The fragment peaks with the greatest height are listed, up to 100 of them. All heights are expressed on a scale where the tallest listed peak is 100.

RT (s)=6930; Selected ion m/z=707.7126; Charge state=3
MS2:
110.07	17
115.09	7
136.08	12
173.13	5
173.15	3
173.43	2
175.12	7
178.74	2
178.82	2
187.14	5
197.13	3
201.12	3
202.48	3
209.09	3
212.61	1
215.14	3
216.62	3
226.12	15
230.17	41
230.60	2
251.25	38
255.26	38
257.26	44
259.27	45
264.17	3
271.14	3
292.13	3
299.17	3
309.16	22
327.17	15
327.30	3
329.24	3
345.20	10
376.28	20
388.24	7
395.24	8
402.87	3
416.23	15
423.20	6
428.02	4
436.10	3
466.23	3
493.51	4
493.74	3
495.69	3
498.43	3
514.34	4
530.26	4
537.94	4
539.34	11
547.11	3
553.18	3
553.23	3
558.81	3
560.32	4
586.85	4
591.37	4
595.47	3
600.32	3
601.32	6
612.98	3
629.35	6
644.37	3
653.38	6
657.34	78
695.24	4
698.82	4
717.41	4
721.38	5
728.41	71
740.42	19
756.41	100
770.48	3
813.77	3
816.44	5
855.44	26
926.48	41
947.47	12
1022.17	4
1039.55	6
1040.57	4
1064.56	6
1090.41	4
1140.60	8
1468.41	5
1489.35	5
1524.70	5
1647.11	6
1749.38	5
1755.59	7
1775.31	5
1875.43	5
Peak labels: {"y1 +K(+229.16)": 376.28, "y2 +Y": 539.34, "y3 +N": 653.38, "y4 +S": 740.42, "y5 +D": 855.44, "y6 +A": 926.48, "y7 +I": 1039.55, "y8 +T": 1140.60, "b1 +(+229.16)-D": 345.20, "b2 +A": 416.23, "b4 +PS": 600.32, "b5 +G": 657.34, "b6 +V": 756.41, "b9-H2O": 1064.56, "a2": 388.24, "a5": 629.35, "a6": 728.41, "int. PQT-H2O": 309.16, "int. PQT": 327.17, "imm(Y)": 136.08, "cleaved tag": 230.17}
Peptide call: (+229.16)-DAPSGVPQTIADSNYK(+229.16)
ID confidence: confident
Alternative assignments: n/a
Chemical formula: C87[13C]8H151N21[15N]2O31
Theoretical neutral mass: 2120.1155 Da
Precursor error: +0.2 ppm
Cleavages seen: 13 of 15
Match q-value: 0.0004
Measured neutral mass: 2120.116 Da
Order not shown by the fragments: P3-S4, P7-Q8

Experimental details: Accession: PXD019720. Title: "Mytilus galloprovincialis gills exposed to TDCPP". This sample is of Mytilus galloprovincialis origin. Recorded for this sample: run type: fraction series; material: gills; mixed conditions: control, solvent control (acetone) and TDCPP 10 µg/L at 7 and 28 days; extract: high pH reversed-phase peptide fraction; fraction: fraction 3. Digestion was done with trypsin. The experiment used LTQ Orbitrap Elite as its mass spectrometer.